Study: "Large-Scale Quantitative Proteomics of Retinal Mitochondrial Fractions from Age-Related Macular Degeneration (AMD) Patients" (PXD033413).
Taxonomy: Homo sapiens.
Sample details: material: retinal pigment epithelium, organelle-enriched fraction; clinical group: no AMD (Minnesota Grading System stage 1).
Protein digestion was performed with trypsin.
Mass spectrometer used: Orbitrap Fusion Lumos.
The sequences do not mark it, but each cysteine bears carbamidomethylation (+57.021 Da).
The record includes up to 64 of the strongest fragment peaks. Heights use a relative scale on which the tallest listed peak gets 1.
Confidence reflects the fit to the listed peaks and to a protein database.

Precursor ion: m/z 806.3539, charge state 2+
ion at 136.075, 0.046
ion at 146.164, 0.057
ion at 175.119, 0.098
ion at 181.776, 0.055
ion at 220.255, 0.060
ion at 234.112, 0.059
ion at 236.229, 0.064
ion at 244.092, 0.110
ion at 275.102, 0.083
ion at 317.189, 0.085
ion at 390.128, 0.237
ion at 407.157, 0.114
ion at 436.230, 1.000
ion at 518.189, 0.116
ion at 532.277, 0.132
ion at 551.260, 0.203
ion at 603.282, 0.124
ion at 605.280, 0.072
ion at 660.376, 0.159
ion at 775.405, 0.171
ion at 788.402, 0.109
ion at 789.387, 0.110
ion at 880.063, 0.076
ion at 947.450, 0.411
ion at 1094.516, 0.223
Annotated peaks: {"y1 +R": 175.119, "y3 +AA": 317.189, "y5 +SQ": 532.277, "y6 +K": 660.376, "y7 +D": 775.405, "y9 +GD": 947.450, "y10 +F": 1094.516, "b2 +[-17.0265]-QY": 275.102, "b3 +D": 390.128, "b4 +Q": 518.189, "y11-NH3(2+)": 603.282, "int. DQ": 244.092, "int. YDQ": 407.157, "immonium Y": 136.075}
Matches:
  [-17.0265]-QYDQFGDDKSQAAR 99%
Calculated mass: 1610.6961 Da
Cleavages seen: 9 of 13
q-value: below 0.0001
Order taken from the database: Q1-Y2, G6-D7, S10-Q11